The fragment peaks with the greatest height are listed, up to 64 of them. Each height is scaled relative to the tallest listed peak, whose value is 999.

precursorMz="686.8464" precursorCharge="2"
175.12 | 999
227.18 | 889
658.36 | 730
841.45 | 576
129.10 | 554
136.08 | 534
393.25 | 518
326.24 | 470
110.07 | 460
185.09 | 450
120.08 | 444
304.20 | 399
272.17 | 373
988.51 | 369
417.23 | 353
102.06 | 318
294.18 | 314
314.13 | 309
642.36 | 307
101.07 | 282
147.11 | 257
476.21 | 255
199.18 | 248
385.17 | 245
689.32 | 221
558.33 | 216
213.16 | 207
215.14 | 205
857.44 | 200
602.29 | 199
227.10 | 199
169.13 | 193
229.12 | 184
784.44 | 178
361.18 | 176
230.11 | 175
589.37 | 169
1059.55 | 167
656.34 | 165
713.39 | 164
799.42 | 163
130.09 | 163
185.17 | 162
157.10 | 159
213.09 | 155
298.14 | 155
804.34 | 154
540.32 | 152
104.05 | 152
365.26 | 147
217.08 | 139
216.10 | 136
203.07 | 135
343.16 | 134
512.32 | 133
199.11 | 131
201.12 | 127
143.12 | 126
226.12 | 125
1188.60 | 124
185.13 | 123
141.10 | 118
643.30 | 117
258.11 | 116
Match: SPEAFGAAPLQER
P(correct): 99%
PTMs: none; Molecular formula: C60H93N17O20; Monoisotopic mass: 1371.6783 Da; Precursor mass error: -0.0 ppm; Intensity explained: 31%; Cleavages seen: 8 of 12; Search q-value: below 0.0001; Organism: Callithrix jacchus; Residues whose order the peaks leave open: S1-P2, P9-E12
Identified fragments: 175.12: y1, 841.45: y8, 185.09: b2, 120.08: immonium F, 988.51: y9, 102.06: immonium E, 314.13: b3, 642.36: y5, 101.07: immonium Q, 385.17: b4, 784.44: y7, 1059.55: y10, 713.39: y6, 157.10: a2, 298.14: internal-PEA, 1188.60: y11

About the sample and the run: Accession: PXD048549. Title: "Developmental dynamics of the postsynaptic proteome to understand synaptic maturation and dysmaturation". Organisms in this study: Callithrix jacchus and Mus musculus. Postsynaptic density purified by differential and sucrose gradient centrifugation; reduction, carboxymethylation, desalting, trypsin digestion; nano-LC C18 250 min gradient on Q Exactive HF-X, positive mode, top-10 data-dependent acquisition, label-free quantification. Sample details: health: normal; time: adult; extract: postsynaptic density fraction. Cleavage enzyme: trypsin. The instrument in this experiment was Q Exactive HF-X; ions were fragmented by HCD.